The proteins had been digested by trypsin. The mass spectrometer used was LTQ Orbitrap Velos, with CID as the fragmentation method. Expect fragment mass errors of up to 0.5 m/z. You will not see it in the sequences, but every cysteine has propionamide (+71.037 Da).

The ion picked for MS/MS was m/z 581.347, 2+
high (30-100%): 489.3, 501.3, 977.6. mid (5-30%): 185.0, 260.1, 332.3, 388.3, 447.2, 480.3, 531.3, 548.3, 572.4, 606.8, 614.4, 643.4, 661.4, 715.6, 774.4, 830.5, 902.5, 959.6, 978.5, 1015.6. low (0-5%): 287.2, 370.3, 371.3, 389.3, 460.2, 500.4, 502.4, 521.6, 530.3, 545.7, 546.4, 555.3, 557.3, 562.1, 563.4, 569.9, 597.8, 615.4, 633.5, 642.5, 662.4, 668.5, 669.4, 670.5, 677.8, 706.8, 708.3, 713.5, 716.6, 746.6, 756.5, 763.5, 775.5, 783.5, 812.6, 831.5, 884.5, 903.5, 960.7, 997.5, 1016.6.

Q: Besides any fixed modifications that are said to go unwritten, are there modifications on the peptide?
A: Nope.

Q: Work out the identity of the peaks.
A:
260.1  y2
388.3  y3
501.3  y4
614.4  y5
715.6  y6
830.5  y7
977.6  y8
489.3  y8^2
185.0  b2
332.3  b3
447.2  b4
548.3  b5
661.4  b6
774.4  b7
902.5  b8
1015.6  b9
370.3  y3-18
371.3  y3-17
812.6  y7-18
959.6  y8-18
480.3  y8-18^2
643.4  b6-18
756.5  b7-18
997.5  b9-18
572.4  prec-18^2
389.3  y3 M+1
502.4  y4 M+1
615.4  y5 M+1
662.4  b6 M+1
716.6  y6 M+1
775.5  b7 M+1
831.5  y7 M+1
903.5  b8 M+1
960.7  y8-18 M+1
978.5  y8 M+1
1016.6  b9 M+1

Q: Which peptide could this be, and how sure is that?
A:
1) AIFDTLLQIK	0.99

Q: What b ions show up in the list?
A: b2, b3, b4, b5, b6, b7, b8 and b9.